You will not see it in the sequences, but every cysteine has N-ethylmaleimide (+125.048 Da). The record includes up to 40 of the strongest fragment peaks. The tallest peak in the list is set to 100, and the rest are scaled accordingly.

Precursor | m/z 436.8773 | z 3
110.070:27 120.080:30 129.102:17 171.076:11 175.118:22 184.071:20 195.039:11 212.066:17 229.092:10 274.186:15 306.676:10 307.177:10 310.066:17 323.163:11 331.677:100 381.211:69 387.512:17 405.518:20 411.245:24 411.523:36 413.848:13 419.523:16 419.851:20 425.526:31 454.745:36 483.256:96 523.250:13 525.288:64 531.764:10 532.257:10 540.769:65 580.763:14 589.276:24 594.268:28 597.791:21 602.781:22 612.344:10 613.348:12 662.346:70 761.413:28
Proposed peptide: NNDGFVHNHVR
Confidence in the match: 99%
Elemental formula: C55H81N21O17
Theoretical neutral mass: 1307.6119 Da
Matched intensity: 68%
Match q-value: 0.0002
Stretches of unproven order: none
Assignments:
  110.070 H immonium
  120.080 F immonium
  175.118 y_1
  212.066 b_2-17
  229.092 b_2
  274.186 y_2
  323.163 y_5-17^2
  331.677 y_5^2
  381.211 y_6^2
  411.245 y_3
  454.745 y_7^2
  483.256 y_8^2
  525.288 y_4
  531.764 y_9-18^2
  532.257 y_9-17^2
  540.769 y_9^2
  589.276 y_10-17^2
  597.791 y_10^2
  662.346 y_5
  761.413 y_6

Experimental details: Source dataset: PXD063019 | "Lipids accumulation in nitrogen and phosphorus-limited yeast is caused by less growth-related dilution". Species listed for the study: Yarrowia lipolytica and Rhodotorula toruloides. Recorded for this sample: strain: IFO0880; material: cells; method: label-free data-dependent acquisition, Orbitrap Fusion Lumos. Proteins were digested with trypsin. Fragment ions were generated by HCD.